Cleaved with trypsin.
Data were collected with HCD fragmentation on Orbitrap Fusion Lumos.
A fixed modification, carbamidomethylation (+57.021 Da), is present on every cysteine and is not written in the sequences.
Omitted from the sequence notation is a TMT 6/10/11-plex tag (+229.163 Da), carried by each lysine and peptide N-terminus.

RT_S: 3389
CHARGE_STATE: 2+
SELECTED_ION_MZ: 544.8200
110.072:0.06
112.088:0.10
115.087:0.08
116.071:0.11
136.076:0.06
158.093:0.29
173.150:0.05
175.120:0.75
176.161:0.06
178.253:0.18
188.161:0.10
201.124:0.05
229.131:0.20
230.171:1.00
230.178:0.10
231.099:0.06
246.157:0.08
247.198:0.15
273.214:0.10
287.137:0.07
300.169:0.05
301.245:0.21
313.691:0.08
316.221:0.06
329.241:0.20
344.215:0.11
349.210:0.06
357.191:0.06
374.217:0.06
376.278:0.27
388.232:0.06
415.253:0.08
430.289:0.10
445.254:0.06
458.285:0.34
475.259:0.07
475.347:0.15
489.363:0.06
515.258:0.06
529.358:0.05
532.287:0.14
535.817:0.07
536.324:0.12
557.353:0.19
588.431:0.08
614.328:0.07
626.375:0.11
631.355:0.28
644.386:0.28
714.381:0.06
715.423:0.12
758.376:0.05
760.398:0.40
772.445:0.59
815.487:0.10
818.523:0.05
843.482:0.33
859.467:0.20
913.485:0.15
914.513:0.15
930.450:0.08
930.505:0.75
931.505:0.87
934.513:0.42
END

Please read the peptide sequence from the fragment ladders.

Precursor record: m/z 544.8200 | charge 2+ | neutral mass 1087.625 Da.

Take water plus a proton (19.018) as the start and read the y series from the C-terminus:
y1 175.120: +156.102 = R
y2 246.157: +71.037 = A
y ion 374.217: +128.060 = possibly Q, or A + G (order not shown)
y ion 445.254: +71.037 = A
y ion 532.287: +87.033 = S
y ion 631.355: +99.068 = V
y ion 760.398: +129.043 = E
Gap between the last y ion and the whole peptide (MH+): 328.23 = V with the terminal +229.16

Stepping through the b ions from the N-terminus, beginning from a proton (1.007):
b1 329.241: +328.234 = V with the terminal +229.16
b2 458.285: +129.044 = E
b3 557.353: +99.068 = V
b4 644.386: +87.033 = S
b5 715.423: +71.037 = A
b6 772.445: +57.022 = G
b7 843.482: +71.037 = A
b8 914.513: +71.031 = A
Interval from the last b ion to the full peptide (MH+ less H2O): 156.11 = R

matched_peptide = VEVSAGAAR; calculated_mass = 1087.619 Da.

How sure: 99%
Fragment assignments: 230.17 -> tag ion, 175.12 -> y1+, 772.45 -> b6+, 760.40 -> y8+, 458.29 -> b2+, 843.48 -> b7+, 158.09 -> y1-NH3+, 644.39 -> b4+, 631.36 -> y7+, 301.25 -> a1+, 329.24 -> b1+, 229.13 -> y2-NH3+, 557.35 -> b3+, 914.51 -> b8+, 532.29 -> y6+, 715.42 -> b5+, 626.38 -> b4-H2O+, 815.49 -> a7+, 430.29 -> a2+, 112.09 -> immonium R-NH3, 246.16 -> y2+, 535.82 -> precursor-H2O++, 614.33 -> y7-NH3+, 287.14 -> SAGA internal, 515.26 -> y6-NH3+, 357.19 -> y4-NH3+, 445.25 -> y5+, 374.22 -> y4+, 300.17 -> y3-NH3+, 529.36 -> a3+